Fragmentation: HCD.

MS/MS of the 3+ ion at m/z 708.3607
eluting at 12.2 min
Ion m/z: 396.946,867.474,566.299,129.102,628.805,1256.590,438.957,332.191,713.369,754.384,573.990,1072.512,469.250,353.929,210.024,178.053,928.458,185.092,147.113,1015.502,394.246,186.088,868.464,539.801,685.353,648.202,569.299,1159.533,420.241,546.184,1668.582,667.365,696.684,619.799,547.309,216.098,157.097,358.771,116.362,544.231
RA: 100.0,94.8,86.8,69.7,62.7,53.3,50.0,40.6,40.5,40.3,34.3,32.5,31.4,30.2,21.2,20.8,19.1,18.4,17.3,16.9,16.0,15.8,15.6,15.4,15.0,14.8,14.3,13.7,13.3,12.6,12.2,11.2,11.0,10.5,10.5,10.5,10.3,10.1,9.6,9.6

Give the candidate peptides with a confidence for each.
(pyro)-QKGGSKGQLPSGSSQFPHGQK
Match confidence: very high

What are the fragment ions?
129.102 -> y1-H2O; 147.113 -> y1; 157.097 -> int(PS-CO); 185.092 -> int(PS); 186.088 -> int(GQ); 216.098 -> int(SQ); 332.191 -> y3; 469.250 -> y4; 544.231 -> int(PSGSSQ); 566.299 -> y5; 569.299 -> b6; 619.799 -> y12-H2O++; 628.805 -> y12++; 685.353 -> y13++; 713.369 -> y6; 754.384 -> b8; 867.474 -> b9; 928.458 -> y8; 1015.502 -> y9; 1072.512 -> y10; 1159.533 -> y11; 1256.590 -> y12

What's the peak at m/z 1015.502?
That's y9 at m/z 1015.502, in other words the last 9 residues (SSQFPHGQK), charge 1+.

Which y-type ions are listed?
y1, y3, y4, y5, y6, y8, y9, y10, y11, y12 and y13.

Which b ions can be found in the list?
b6, b8 and b9.

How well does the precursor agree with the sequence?
Theoretical m/z = 708.3591, thus error = +2.2 ppm.